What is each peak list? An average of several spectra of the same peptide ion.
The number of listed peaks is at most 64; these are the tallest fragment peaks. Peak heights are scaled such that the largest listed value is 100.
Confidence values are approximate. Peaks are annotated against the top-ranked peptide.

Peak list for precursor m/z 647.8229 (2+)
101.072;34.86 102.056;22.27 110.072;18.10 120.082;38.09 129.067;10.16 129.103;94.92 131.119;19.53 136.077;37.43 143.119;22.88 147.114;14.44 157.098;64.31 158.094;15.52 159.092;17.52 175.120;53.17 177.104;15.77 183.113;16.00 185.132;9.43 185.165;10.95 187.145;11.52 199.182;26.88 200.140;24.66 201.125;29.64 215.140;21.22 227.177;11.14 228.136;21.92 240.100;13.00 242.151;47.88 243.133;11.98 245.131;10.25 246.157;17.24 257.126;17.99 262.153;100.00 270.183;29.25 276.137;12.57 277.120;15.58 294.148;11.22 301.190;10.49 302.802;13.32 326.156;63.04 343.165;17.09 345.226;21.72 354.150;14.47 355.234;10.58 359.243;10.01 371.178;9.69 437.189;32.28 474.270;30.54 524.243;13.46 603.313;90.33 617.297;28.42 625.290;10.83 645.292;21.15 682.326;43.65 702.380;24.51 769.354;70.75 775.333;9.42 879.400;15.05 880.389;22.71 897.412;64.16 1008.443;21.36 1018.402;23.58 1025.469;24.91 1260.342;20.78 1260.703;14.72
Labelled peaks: 175.120: y1; 262.153: y2; 524.243: y4; 625.290: y5; 682.326: y6; 769.354: y7; 897.412: y8; 1025.469: y9; 157.098: b1; 270.183: b2; 158.094: y1-NH3; 879.400: y8-H2O; 880.389: y8-NH3; 1008.443: y9-NH3; 129.103: a1; 242.151: int(LQ); 257.126: int(QQ); 101.072: imm. Q; 120.082: imm. F
Suggested sequence: (carb)-LLQQSGTFDSR
Conf.: high, 99%
Mods: carbamylation on the N-terminus
Formula: C54H87N17O20
Backbone bonds with an ion: 9 of 10
Residues the ladder does not order: F8-D9

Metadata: The biological material was derived from Escherichia coli. Dissociation method: HCD.